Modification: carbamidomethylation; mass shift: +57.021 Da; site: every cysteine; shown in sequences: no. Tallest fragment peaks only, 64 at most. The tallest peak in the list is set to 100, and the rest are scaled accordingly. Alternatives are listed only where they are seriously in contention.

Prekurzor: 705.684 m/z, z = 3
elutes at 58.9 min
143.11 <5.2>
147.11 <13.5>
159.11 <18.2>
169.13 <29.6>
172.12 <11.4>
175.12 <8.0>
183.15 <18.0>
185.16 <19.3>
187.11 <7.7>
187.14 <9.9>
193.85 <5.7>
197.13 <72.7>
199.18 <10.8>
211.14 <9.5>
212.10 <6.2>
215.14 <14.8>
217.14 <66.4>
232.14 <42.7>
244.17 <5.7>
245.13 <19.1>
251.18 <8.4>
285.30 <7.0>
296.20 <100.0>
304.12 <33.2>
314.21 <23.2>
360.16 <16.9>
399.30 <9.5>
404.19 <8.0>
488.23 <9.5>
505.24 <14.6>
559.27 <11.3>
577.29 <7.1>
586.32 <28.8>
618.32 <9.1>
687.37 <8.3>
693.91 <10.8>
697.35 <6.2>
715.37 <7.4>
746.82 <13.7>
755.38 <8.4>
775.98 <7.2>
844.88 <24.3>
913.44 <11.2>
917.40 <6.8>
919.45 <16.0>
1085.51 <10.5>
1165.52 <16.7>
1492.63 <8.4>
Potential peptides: {"ITVIPVYEDGDGTHLTGN[Deamidated]GR": 0.99}
Mods: deamidation on N18
Monoisotopic mass: 2114.0280 Da
Share of listed intensity explained: 49%
Cleavages seen: 12 of 19
Taxon: Bos taurus
Measured neutral mass: 2114.030 Da
Peak labels: y1 +R at 175.12; y2 +G at 232.14; y4 +GN[Deamidated] at 404.19; y5 +T at 505.24; y6 +L at 618.32; y7 +H at 755.38; y9 +GT at 913.44; y11 +GD at 1085.51; y14 +YED at 1492.63; y14++ at 746.82; y16++ +PV at 844.88; b2 +IT at 215.14; b3 +V at 314.21; b2-H2O at 197.13; b3-H2O at 296.20; a2 at 187.14; int(IP-CO) at 183.15; int(IP) at 211.14

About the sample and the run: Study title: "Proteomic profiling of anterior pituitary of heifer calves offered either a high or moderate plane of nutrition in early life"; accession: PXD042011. Organism: Bos taurus. Sample conditions: material: anterior pituitary; time: 21 weeks of age. The digestion used trypsin. Instrument: Q Exactive HF, HCD.